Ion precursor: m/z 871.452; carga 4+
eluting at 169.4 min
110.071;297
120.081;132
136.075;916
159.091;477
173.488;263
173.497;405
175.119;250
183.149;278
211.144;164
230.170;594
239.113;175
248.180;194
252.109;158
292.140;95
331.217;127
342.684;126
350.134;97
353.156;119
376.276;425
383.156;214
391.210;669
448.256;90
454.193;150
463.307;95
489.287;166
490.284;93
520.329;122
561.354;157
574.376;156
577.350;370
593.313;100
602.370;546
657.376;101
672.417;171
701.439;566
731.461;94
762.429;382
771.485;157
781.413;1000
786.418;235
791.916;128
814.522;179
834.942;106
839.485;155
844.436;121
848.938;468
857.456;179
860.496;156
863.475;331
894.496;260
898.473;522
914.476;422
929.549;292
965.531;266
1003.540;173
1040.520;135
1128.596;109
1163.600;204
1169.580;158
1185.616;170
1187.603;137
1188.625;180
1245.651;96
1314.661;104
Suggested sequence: [+229.1629]-TTGIVLDSGDGVTHNVPIYEGYALPH[+57.0215]AIMR
Est. probability: 90%
Calculated monoisotopic mass: 3481.7867 Da
Share of listed intensity explained: 62%
Bond coverage: 21 of 29
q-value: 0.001
Precursor neutral mass: 3481.779 Da
Order not fixed by the main ion series: T2-G3, S8-D10, V12-H14, P17-I18, A27-M29
Interpreted peaks: y(1) 175.12, y(4) 490.28, y(5)^2+ 342.68, y(6) 781.41, y(6)^2+ 391.21, y(7) 894.50, y(8) 965.53, y(9) 1128.60, y(10) 1185.62, y(10)^2+ 593.31, y(11) 1314.66, y(14)^2+ 844.44, b(1) 331.22, b(3) 489.29, b(4) 602.37, b(5) 701.44, b(6) 814.52, b(7) 929.55, b(10) 1188.63, b(11) 1245.65, b(14)^2+ 791.92, b(15)^2+ 848.94, b(16)^2+ 898.47, b(18)^2+ 1003.54, b(21)-NH3^2+ 1169.58, a(4) 574.38, internal PI-CO 183.15, internal PI 211.14, internal TH 239.11, internal HN 252.11, internal PH[+57.0215] 292.14, internal YEG 350.13, internal THN 353.16, imm H 110.07, imm Y 136.08, tag ion 230.17

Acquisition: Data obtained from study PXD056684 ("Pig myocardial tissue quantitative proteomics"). The sample analysed here came from Sus scrofa domesticus. Conditions of this sample: strain: Large White; material: myocardial tissue. The proteins had been digested by trypsin. Measured on Orbitrap Fusion (HCD).